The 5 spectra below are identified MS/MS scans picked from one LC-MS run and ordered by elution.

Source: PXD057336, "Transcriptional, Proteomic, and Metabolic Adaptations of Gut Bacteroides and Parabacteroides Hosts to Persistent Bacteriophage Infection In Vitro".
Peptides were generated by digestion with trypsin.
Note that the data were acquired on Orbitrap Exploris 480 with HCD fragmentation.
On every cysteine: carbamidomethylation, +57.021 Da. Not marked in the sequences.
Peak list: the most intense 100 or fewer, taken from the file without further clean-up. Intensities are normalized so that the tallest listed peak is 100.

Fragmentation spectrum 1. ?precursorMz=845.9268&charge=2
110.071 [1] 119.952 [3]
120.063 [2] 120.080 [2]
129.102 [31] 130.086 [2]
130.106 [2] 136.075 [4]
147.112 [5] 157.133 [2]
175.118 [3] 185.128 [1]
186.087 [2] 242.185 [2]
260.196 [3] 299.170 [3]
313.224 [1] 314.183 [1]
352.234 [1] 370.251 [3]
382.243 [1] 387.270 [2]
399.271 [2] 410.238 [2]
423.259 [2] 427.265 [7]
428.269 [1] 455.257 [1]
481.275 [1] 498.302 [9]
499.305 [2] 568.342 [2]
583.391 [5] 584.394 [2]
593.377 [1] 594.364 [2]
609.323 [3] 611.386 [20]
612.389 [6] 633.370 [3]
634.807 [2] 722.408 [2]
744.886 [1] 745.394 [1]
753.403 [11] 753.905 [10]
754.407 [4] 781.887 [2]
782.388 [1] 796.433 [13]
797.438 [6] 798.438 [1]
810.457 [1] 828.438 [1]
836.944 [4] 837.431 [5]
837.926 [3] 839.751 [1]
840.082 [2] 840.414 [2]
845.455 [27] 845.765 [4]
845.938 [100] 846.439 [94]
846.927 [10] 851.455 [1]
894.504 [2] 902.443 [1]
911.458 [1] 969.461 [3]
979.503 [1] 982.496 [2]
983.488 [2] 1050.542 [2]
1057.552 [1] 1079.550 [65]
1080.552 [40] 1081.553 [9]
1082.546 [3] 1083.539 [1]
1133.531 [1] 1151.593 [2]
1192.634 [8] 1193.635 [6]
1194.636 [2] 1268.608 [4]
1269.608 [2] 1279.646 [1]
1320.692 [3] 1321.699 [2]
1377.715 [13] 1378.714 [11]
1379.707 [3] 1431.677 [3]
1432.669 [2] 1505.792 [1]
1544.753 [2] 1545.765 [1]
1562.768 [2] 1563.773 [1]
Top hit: KGPEQTAQEIGEYLK
Confidence: high
Matched peaks:
129.102 → y1-H2O
130.086 → y1-NH3
130.106 → y1-H2O iso1
136.075 → immonium Y
147.112 → y1
242.185 → y2-H2O
260.196 → y2
423.259 → y3
609.323 → y5
634.807 → b12++
722.408 → y6
781.887 → y14++
782.388 → y14++ iso1
840.414 → b8
845.938 → prec++
846.439 → prec++ iso1
851.455 → y7
969.461 → b9
979.503 → y8
1050.542 → y9
1151.593 → y10
1268.608 → b12
1269.608 → b12 iso1
1279.646 → y11
1431.677 → b13
1432.669 → b13 iso1
1544.753 → b14
1545.765 → b14 iso1
1562.768 → y14
1563.773 → y14 iso1
Likely also present: ALKGQIPADYPYVVR, charge 2, m/z 845.47; its peaks: y1 175.118, b2 185.128, b3 313.224, b5 498.302, b6 611.386, y5 633.370, y6 796.433, b9 894.504, y7 911.458, y8 982.496, y9 1079.550, y10 1192.634, y11 1320.692, y12 1377.715

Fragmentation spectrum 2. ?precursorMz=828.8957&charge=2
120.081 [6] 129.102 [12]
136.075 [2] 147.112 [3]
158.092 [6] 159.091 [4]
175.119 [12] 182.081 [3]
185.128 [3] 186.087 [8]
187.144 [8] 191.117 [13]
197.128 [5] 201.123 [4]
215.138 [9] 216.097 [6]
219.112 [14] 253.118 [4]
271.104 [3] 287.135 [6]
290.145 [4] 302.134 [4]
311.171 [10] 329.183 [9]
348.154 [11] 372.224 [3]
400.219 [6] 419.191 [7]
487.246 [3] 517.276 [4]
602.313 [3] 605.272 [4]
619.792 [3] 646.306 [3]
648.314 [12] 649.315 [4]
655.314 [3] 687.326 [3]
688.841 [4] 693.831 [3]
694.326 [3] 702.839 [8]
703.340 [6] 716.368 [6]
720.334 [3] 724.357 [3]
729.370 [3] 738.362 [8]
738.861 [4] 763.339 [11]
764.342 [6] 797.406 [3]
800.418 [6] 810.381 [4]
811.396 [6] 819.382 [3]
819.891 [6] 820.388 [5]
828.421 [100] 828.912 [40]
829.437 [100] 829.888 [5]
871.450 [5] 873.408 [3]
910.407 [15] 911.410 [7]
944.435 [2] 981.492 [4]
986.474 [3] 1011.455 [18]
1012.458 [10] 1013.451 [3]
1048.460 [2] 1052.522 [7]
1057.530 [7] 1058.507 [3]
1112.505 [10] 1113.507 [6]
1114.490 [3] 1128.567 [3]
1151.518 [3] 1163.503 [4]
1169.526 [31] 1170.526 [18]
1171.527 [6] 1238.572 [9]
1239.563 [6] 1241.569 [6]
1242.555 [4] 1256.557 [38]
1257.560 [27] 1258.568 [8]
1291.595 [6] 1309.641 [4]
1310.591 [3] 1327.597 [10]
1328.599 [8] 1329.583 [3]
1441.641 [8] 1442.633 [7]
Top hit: AFEAWADKEDKIAY
Confidence: very high
Matched peaks:
120.081 → immonium F
136.075 → immonium Y
159.091 → immonium W
182.081 → y1
191.117 → a2
219.112 → b2
253.118 → y2
348.154 → b3
419.191 → b4
605.272 → b5
646.306 → b11++
655.314 → y11++
693.831 → b12-H2O++
694.326 → b12-H2O++ iso1
702.839 → b12++
703.340 → b12++ iso1
738.362 → y6
819.891 → prec-H2O++
820.388 → prec-H2O++ iso1
981.492 → y8
1048.460 → b9
1052.522 → y9
1163.503 → b10
1291.595 → b11
1309.641 → y11
Likely also present: LTNASGTTFDMNIDR, charge 2, m/z 828.39; its peaks: y1 175.119, b2 215.138, y2 290.145, b3 329.183, b4 400.219, b5 487.246, y5 648.314, y6 763.339, y7 910.407, y8 1011.455, y9 1112.505, y10 1169.526, y11 1256.557, y12 1327.597, y13 1441.641

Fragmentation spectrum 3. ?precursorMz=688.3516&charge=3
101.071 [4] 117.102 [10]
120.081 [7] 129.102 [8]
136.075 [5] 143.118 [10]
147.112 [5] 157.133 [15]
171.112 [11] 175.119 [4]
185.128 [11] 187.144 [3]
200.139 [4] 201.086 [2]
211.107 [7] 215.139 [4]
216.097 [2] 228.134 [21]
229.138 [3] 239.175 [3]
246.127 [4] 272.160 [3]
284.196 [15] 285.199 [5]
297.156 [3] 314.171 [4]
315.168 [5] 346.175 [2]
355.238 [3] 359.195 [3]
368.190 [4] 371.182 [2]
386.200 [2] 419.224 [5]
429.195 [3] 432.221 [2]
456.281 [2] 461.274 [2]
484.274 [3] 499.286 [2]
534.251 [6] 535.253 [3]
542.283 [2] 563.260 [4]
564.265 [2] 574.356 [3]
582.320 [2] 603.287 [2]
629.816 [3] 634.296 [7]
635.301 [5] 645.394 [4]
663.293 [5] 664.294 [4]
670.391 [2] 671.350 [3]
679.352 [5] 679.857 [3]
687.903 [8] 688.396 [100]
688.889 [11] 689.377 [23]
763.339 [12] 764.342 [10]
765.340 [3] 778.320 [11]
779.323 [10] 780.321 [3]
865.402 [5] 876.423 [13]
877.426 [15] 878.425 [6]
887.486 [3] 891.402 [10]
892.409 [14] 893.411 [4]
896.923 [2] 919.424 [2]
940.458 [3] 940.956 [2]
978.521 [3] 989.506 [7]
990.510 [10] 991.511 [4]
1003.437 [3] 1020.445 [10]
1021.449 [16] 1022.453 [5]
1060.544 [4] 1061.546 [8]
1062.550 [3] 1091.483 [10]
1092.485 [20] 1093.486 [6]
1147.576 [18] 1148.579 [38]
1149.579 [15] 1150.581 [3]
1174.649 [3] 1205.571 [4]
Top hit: ALADNKTDEAFNQALATAAK
Confidence: high
Matched peaks:
101.071 → immonium Q
120.081 → immonium F
129.102 → y1-H2O
147.112 → y1
157.133 → a2
185.128 → b2
200.139 → y2-H2O
272.160 → y3-NH3
461.274 → y5
574.356 → y6
645.394 → y7
887.486 → y9
Likely also present: VQSALLEAMQER, charge 2, m/z 687.85; its peaks: y1 175.119, b2 228.134, b3 315.168, y3 432.221, b5 499.286, y4 563.260, y5 634.296, y6 763.339, y7 876.423, y8 989.506, y9 1060.544, y10 1147.576

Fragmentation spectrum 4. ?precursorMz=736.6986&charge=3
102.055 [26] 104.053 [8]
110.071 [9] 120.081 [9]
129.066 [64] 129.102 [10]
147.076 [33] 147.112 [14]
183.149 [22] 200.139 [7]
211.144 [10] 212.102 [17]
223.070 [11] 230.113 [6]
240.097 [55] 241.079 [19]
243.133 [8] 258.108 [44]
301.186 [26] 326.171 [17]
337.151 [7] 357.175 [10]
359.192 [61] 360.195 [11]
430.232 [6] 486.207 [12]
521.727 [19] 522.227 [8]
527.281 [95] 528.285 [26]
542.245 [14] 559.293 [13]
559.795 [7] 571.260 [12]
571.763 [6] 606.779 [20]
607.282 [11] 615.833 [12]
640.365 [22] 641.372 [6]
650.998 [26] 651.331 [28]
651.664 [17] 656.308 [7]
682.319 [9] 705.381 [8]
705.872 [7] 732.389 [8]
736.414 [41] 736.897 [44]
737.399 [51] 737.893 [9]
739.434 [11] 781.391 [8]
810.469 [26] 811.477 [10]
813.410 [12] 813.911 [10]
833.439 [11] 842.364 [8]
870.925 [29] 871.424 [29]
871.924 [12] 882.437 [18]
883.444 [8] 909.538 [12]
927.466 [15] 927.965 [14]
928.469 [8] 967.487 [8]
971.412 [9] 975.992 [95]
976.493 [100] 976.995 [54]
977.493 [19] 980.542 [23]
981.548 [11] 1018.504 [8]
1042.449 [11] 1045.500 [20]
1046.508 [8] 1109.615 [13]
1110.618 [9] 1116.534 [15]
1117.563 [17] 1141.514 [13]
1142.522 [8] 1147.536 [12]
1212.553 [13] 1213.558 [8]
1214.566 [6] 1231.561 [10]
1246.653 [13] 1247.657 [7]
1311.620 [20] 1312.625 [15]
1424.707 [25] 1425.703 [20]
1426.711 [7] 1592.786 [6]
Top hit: EQPLDTDYHEAVAVIPAPDK
Confidence: very high
Matched peaks:
102.055 → a1
110.071 → immonium H
129.102 → y1-H2O
147.112 → y1
183.149 → int. PL-CO
211.144 → int. PL
230.113 → a2
240.097 → b2-H2O
241.079 → b2-NH3
258.108 → b2
326.171 → int. PLD
337.151 → b3-H2O
359.192 → y3
360.195 → y3 iso1
430.232 → y4
527.281 → y5
528.285 → y5 iso1
542.245 → int. PLDTD
640.365 → y6
641.372 → y6 iso1
650.998 → y18+++
651.331 → y18+++ iso1
651.664 → y18+++ iso2
739.434 → y7
810.469 → y8
811.477 → y8 iso1
813.410 → y15++
813.911 → y15++ iso1
870.925 → y16++
871.424 → y16++ iso1
871.924 → y16++ iso2
909.538 → y9
927.466 → y17++
927.965 → y17++ iso1
928.469 → y17++ iso2
967.487 → y18-NH3++
975.992 → y18++
976.493 → y18++ iso1
976.995 → y18++ iso2
977.493 → y18++ iso3
1109.615 → y11
1110.618 → y11 iso1

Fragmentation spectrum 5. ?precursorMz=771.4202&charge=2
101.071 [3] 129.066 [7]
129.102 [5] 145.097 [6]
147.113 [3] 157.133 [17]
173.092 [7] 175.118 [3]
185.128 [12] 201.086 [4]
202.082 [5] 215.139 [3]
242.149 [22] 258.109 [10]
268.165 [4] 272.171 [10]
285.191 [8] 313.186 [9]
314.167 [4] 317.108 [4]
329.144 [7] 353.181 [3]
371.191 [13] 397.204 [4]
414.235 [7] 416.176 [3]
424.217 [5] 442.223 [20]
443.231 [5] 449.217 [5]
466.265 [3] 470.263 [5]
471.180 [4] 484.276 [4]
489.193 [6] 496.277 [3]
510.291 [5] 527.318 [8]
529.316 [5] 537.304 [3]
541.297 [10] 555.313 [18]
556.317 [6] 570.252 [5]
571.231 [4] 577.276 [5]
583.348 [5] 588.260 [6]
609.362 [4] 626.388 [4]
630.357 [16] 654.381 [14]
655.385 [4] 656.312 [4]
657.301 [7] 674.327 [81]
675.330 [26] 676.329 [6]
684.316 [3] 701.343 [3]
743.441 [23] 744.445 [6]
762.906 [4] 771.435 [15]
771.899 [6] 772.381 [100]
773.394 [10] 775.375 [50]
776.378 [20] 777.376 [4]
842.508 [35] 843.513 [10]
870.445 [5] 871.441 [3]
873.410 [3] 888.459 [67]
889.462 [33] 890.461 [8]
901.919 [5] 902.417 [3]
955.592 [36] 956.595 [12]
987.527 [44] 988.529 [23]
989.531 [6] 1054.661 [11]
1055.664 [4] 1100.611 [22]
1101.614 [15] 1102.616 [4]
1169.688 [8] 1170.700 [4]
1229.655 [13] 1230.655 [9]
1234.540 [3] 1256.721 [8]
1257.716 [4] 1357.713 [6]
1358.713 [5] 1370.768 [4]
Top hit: ALGAELVLTPGANGMK
Confidence: very high
Matched peaks:
101.071 → int. GA-CO
129.066 → int. GA
129.102 → y1-H2O
147.113 → y1
157.133 → a2
173.092 → int. AE-CO
185.128 → b2
201.086 → int. AE
215.139 → int. LT
242.149 → b3
258.109 → int. GAE
285.191 → a4
313.186 → b4
371.191 → int. LGAE
424.217 → b5-H2O
449.217 → y4
527.318 → a6
537.304 → b6-H2O
555.313 → b6
556.317 → b6 iso1
577.276 → y6
626.388 → a7
654.381 → b7
655.385 → b7 iso1
657.301 → y7-NH3
674.327 → y7
675.330 → y7 iso1
676.329 → y7 iso2
762.906 → prec-NH3++
775.375 → y8
776.378 → y8 iso1
777.376 → y8 iso2
870.445 → y9-H2O
871.441 → y9-H2O iso1
888.459 → y9
889.462 → y9 iso1
890.461 → y9 iso2
987.527 → y10
988.529 → y10 iso1
989.531 → y10 iso2
1100.611 → y11
1101.614 → y11 iso1
1102.616 → y11 iso2
1229.655 → y12
1230.655 → y12 iso1
1357.713 → y14
1358.713 → y14 iso1